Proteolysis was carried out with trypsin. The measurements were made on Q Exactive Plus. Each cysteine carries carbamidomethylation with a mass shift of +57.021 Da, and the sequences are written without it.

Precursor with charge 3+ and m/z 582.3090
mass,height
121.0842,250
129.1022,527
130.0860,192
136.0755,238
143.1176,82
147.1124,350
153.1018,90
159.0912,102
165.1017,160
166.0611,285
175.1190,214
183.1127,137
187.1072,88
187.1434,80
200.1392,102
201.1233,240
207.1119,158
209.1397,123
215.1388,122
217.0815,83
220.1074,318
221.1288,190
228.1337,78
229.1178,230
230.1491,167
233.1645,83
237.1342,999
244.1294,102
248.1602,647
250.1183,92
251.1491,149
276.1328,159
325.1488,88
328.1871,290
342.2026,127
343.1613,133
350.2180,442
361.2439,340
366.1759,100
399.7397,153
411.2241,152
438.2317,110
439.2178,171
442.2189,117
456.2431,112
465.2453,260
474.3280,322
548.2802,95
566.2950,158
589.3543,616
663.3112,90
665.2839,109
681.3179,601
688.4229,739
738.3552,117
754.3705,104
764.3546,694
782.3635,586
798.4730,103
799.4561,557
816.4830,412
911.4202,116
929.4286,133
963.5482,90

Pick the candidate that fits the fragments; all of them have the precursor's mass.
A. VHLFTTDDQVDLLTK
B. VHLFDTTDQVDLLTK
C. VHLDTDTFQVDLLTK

C, peptide VHLDTDTFQVDLLTK. Matches among the b and y ions: 10 for A, 10 for B and 15 for C.

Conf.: confident, 99%
Annotated peaks: y1-H2O = 129.10; y1-NH3 = 130.09; y1 = 147.11; internal LT-CO = 187.14; internal QV-CO = 200.14; internal LD-CO = 201.12; a2 = 209.14; internal LT = 215.14; internal DT = 217.08; internal QV = 228.13; internal LD = 229.12; y2-H2O = 230.15; b2 = 237.13; y2 = 248.16; internal HL = 251.15; internal FQ = 276.13; internal VDL = 328.19; internal DLL = 342.20; internal QVD = 343.16; b3 = 350.22; y3 = 361.24; internal HLD = 366.18; y7-H2O²⁺ = 399.74; internal QVDL = 456.24; b4 = 465.25; y4 = 474.33; b5-H2O = 548.28; b5 = 566.30; y5 = 589.35; b6-H2O = 663.31; b6 = 681.32; y6 = 688.42; a7 = 754.37; b7-H2O = 764.35; b7 = 782.36; y7-H2O = 798.47; y7-NH3 = 799.46; y7 = 816.48; b8-H2O = 911.42; b8 = 929.43; y8 = 963.55